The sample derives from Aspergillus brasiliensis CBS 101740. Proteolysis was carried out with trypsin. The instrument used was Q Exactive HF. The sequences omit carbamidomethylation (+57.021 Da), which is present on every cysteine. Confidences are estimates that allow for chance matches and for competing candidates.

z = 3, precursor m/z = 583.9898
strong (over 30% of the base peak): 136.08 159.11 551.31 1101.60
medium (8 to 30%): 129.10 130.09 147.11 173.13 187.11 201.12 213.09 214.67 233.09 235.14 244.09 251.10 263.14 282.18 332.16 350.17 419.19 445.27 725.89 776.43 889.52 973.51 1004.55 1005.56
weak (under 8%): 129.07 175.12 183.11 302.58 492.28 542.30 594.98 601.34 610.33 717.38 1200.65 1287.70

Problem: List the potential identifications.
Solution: LSVYSVPDLQRPTFK (99%)

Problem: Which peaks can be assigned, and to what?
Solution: y1-H2O = 129.10 | y1-NH3 = 130.09 | immonium Y = 136.08 | y1 = 147.11 | int(SV-CO) = 159.11 | a2 = 173.13 | b2-H2O = 183.11 | int(SV) = 187.11 | b2 = 201.12 | int(PD) = 213.09 | int(YS-H2O) = 233.09 | int(VY-CO) = 235.14 | int(YS) = 251.10 | int(VY) = 263.14 | b3-H2O = 282.18 | int(SVY-H2O) = 332.16 | int(SVY) = 350.17 | y7++ = 445.27 | y4 = 492.28 | y9-H2O++ = 542.30 | y9++ = 551.31 | int(PDLQR) = 610.33 | y12-NH3++ = 717.38 | y12++ = 725.89 | y6 = 776.43 | y7 = 889.52 | y8 = 1004.55 | y9 = 1101.60 | y11 = 1287.70